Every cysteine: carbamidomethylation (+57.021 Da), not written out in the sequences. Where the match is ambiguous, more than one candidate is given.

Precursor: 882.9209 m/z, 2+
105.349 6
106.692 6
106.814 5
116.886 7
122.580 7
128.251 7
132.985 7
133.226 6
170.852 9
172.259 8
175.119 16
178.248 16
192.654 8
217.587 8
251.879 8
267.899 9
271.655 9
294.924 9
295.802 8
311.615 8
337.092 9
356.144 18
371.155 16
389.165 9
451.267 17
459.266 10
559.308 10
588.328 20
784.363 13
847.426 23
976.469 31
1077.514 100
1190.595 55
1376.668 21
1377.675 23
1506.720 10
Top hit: TGTEWLTECVHYLR [almost certain]
Calculated monoisotopic mass: 1763.8301 Da | Cleavages seen: 8 of 13 | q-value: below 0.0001 | Neutral mass: 1763.827 Da | Residues the ladder does not order: T1-E4, C9-V10, Y12-L13
Fragment assignments:
| m/z | ion |
|---|---|
| 175.119 | y1 |
| 371.155 | b4-H2O |
| 389.165 | b4 |
| 451.267 | y3 |
| 588.328 | y4 |
| 847.426 | y6 |
| 976.469 | y7 |
| 1077.514 | y8 |
| 1190.595 | y9 |
| 1376.668 | y10 |
| 1377.675 | y10 isotope |

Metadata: The sample is from Prevotella intermedia ATCC 25611 = DSM 20706. Conditions of this sample: strain: ATCC 25611. The proteins had been digested by trypsin. MS used: Orbitrap Fusion Lumos.